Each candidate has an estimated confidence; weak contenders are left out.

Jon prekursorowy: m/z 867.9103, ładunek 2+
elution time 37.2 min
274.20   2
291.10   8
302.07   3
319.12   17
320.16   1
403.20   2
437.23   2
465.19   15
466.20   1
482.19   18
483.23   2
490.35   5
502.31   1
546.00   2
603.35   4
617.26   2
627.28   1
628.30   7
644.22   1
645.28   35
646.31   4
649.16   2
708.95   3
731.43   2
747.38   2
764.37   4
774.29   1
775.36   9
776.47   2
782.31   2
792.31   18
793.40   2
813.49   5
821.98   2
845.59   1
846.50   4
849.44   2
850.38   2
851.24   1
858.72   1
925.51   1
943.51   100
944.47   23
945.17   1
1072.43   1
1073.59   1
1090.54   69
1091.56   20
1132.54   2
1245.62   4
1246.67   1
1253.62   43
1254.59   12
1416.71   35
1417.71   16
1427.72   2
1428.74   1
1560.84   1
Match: (+57.02)-NFYYFPDQLSIDR
ID confidence: 0.85
Monoisotopic mass: 1733.8049 Da | Share of listed intensity explained: 92% | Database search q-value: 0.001 | Protein match: UPF0182 protein Rv3193c (Rv3193c, P9WFL3) | Protein's organism: Mycobacterium tuberculosis | Precursor neutral mass: 1733.806 Da
Fragment ions: y8 943.51, y9 1090.54, y10 1253.62, b4 645.28, y11 1416.71, y8 iso1 944.47, y9 iso1 1091.56, b3 482.19, b5 792.31, b2 319.12, y11 iso1 1417.71, b3-NH3 465.19, y10 iso1 1254.59, b5-NH3 775.36, a2 291.10, b4-NH3 628.30, y4 490.35, a5 764.37, b4 iso1 646.31, b9 1245.62, y7 846.50, y5 603.35, b2-NH3 302.07, y11^2 708.95, b5 iso1 793.40, b3 iso1 483.23, y3 403.20, b5-NH3 iso1 776.47, b11-H2O 1427.72, b3-NH3 iso1 466.20, b9 iso1 1246.67

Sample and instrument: The analysed material came from Mycobacterium tuberculosis variant bovis BCG. Conditions of this sample: strain: BCG; material: membrane vesicles; extract: SDS-PAGE in-gel tryptic digest. Enzyme used for proteolysis: trypsin. Instrument of acquisition: LTQ Orbitrap Velos Pro. Fragment tolerance: 0.5 m/z.